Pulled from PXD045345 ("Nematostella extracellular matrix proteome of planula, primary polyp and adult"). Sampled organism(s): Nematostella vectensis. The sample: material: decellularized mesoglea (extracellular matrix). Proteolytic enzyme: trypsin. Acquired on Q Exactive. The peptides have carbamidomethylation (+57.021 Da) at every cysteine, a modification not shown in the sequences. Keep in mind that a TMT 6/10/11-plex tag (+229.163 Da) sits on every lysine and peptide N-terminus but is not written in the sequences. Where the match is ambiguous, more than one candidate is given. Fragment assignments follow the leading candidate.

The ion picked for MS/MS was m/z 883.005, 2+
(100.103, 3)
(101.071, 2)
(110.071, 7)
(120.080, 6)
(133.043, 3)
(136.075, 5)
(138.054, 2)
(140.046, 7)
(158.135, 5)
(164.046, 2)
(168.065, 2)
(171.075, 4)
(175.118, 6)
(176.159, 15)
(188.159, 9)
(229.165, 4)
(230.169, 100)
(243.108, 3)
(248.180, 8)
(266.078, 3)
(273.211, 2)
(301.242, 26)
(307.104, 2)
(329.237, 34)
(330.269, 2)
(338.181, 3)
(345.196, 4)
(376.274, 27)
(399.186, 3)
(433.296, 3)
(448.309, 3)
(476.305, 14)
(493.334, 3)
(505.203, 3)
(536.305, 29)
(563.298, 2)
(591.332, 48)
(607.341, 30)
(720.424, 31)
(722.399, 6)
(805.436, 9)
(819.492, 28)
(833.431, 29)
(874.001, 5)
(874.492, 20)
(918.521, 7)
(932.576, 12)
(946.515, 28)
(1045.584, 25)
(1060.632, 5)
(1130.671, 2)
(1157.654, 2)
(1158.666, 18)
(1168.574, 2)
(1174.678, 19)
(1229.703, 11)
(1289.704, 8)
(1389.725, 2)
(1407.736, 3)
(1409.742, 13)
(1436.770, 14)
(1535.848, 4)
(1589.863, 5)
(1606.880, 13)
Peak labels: y(1) +K 376.274, y(2) +C 536.305, y(3) +A 607.341, y(4) +L 720.424, y(5) +V 819.492, y(6) +I 932.576, y(7) +Q 1060.632, y(8) +N 1174.678, y(9) +D 1289.704, y(10) +F 1436.770, b(1) +V 329.237, b(2) +F 476.305, b(3) +D 591.332, b(5) +NQ 833.431, b(6) +I 946.515, b(7) +V 1045.584, b(8) +L 1158.666, b(9) +A 1229.703, b(10) +C 1389.725, y(8)-NH3 1157.654, a(1) 301.242, a(2) 448.309, a(5) 805.436, a(6) 918.521, a(8) 1130.671, precursor-H2O++ 874.001, precursor-NH3++ 874.492, internal NQ 243.108, internal FDNQ 505.203, Imm-Q 101.071, Imm-F 120.080, Imm-C(cam) 133.043, intact tag 230.169
Candidate peptides: {"VFDNQIVLACK": "99%"}
Modified residues: only the fixed ones; Molecular formula: C74[13C]8H135N17[15N]2O21S; Cleavages seen: 10 of 10; From protein: Retinoblastoma-binding protein 5 (NEMVEDRAFT_v1g31888, A7RYD1); Order not shown by the fragments: none